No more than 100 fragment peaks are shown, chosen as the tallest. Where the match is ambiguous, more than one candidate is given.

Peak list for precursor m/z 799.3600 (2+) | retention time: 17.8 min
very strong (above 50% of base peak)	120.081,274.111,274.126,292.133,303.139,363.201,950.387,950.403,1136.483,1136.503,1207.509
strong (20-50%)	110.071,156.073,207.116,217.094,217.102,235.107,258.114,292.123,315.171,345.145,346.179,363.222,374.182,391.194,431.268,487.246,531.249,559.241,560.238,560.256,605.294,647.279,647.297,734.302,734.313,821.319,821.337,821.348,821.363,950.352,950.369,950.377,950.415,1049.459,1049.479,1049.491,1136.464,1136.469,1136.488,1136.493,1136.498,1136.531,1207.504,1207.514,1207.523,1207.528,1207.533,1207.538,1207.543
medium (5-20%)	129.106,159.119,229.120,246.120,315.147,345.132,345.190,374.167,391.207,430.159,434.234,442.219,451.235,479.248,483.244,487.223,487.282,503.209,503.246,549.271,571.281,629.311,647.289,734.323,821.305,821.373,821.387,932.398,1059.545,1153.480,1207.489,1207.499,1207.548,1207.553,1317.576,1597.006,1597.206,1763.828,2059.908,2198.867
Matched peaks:
y3 +AFH: 374.182
y5 +GE: 560.238
y6 +S: 647.279
y7 +S: 734.313
y8 +S: 821.337
y9 +E: 950.387
y10 +V: 1049.459
y11 +S: 1136.483
y12 +A: 1207.523
b2 +FS: 235.107
b3 +G: 292.133
b4 +V: 391.194
b6 +AS: 549.271
b2-H2O: 217.094
b6-H2O: 531.249
a2: 207.116
a4: 363.201
immonium H: 110.071
immonium F: 120.081
Sequences that fit:
- FSGVASVESSSGEAFH [very high, 99%]
Calculated monoisotopic mass: 1596.7056 Da
Cleavages seen: 11 of 15
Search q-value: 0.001

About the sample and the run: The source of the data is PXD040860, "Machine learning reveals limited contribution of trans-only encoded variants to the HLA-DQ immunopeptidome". Taxon: Homo sapiens. Sample conditions: run type: fraction series; strain: IHW09052; material: HLA-homozygous B lymphoblastoid cells; medium: RPMI with 15% fetal bovine serum and sodium pyruvate; extract: HLA-DQ-bound peptides (SPVL3 antibody affinity eluate); fraction: RP-HPLC fraction 21. Protease: none. Spectra were acquired on TripleTOF 5600.